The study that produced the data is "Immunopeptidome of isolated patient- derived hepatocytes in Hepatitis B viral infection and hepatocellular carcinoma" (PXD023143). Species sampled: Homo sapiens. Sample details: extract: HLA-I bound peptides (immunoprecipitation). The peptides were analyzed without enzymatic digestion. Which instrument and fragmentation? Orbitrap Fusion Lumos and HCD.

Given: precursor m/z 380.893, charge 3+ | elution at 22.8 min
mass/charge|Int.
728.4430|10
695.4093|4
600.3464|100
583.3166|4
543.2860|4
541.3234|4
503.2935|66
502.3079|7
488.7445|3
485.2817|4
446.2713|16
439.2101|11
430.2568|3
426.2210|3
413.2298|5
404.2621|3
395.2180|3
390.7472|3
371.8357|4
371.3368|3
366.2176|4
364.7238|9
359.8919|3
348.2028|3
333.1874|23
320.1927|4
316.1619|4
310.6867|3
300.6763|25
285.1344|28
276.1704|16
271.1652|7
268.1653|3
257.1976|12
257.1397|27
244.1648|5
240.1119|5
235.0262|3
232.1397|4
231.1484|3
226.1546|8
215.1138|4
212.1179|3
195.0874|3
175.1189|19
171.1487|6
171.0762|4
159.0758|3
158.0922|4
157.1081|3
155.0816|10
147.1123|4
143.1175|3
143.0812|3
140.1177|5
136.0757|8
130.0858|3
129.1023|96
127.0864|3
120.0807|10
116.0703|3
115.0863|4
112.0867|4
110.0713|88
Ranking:
1. HFKKPGLTGR (0.99)
Calculated mass: 1139.6564 Da
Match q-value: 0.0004
Protein match: E3 ubiquitin-protein ligase UBR2 (UBR2, Q8IWV8)
Organism: Homo sapiens
What each peak is: 175.12 y(1) | 232.14 y(2) | 333.19 y(3) | 446.27 y(4) | 503.29 y(5) | 600.35 y(6) | 300.68 y(6)++ | 728.44 y(7) | 364.72 y(7)++ | 502.31 y(9)++ | 285.13 b(2) | 413.23 b(3) | 541.32 b(4) | 271.17 b(4)++ | 348.20 b(6)++ | 157.11 y(1)-H2O | 158.09 y(1)-NH3 | 215.11 y(2)-NH3 | 316.16 y(3)-NH3 | 485.28 y(5)-H2O | 583.32 y(6)-NH3 | 395.22 b(3)-H2O | 310.69 b(5)-H2O++ | 257.14 a(2) | 127.09 int PG-CO | 155.08 int PG | 159.08 int TG | 226.15 int KP | 257.20 int KK | 268.17 int PGL | 276.17 int FK | 404.26 int FKK | 110.07 Imm-H | 112.09 Imm-R-NH3 | 120.08 Imm-F